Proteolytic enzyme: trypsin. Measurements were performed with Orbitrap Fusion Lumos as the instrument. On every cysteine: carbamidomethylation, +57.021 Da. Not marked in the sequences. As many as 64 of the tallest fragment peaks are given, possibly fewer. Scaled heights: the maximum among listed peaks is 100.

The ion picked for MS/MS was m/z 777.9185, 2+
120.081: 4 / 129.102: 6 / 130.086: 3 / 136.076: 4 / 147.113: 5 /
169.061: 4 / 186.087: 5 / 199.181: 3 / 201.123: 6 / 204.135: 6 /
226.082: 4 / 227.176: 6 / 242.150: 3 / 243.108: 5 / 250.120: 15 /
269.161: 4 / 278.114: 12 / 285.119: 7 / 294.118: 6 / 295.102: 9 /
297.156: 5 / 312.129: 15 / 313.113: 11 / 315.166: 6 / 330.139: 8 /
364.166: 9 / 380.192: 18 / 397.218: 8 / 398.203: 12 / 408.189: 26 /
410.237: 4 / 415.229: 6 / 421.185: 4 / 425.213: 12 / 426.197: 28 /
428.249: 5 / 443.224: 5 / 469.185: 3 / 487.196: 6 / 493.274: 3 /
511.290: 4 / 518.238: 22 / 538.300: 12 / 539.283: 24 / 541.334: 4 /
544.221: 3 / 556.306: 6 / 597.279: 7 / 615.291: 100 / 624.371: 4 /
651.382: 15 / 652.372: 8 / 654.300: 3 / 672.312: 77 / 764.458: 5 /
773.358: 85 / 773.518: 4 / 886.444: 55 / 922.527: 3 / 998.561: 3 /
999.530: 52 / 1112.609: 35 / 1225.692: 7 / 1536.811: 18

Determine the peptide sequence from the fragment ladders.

The neutral mass of the precursor (m/z 777.9185, 2+) is 1553.822 Da.

From the C-terminus, the y series, with water plus one proton (19.018) as its origin:
y1 147.113: +128.095 = K
y2 204.135: +57.022 = G
y3 364.166: +160.031 = C(+57.02)
y4 421.185: +57.019 = G
y5 518.238: +97.053 = P
y6 615.291: +97.053 = P
y7 672.312: +57.021 = G
y8 773.358: +101.046 = T
y9 886.444: +113.086 = L/I
y10 999.530: +113.086 = L/I
y11 1112.609: +113.079 = L/I
y12 1225.692: +113.083 = L/I
From the last y ion to the whole peptide (MH+): 329.14 = a stretch that the mass alone does not identify

b ions, from the N-terminus, starting at a proton (1.007):
b2 186.087: +185.080 = possibly A + N, or G + Q
b3 243.108: +57.021 = G
b4 330.139: +87.031 = S
b5 443.224: +113.085 = L/I
b6 556.306: +113.082 = L/I

Putting the steps together: [185.080]GSLLLLTGPPGCGK. This is not a full sequence. Read L as L or I.

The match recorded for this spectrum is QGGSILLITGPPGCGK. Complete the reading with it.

185.080 Da is QG, whose residues add up to 185.080.
Peptide mass: 1553.824 Da (calculated).

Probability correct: 99%
Identified fragments: 147.113: y1 | 204.135: y2 | 364.166: y3 | 421.185: y4 | 518.238: y5 | 615.291: y6 | 672.312: y7 | 773.358: y8 | 886.444: y9 | 999.530: y10 | 1112.609: y11 | 1225.692: y12 | 186.087: b2 | 243.108: b3 | 330.139: b4 | 443.224: b5 | 556.306: b6 | 129.102: y1-H2O | 130.086: y1-NH3 | 169.061: b2-NH3 | 226.082: b3-NH3 | 312.129: b4-H2O | 313.113: b4-NH3 | 425.213: b5-H2O | 426.197: b5-NH3 | 538.300: b6-H2O | 539.283: b6-NH3 | 651.382: b7-H2O | 652.372: b7-NH3 | 764.458: b8-H2O | 922.527: b10-H2O | 415.229: a5 | 199.181: internal IL-CO | 201.123: internal SI | 227.176: internal IL | 315.166: internal GGSI | 469.185: internal PPGCG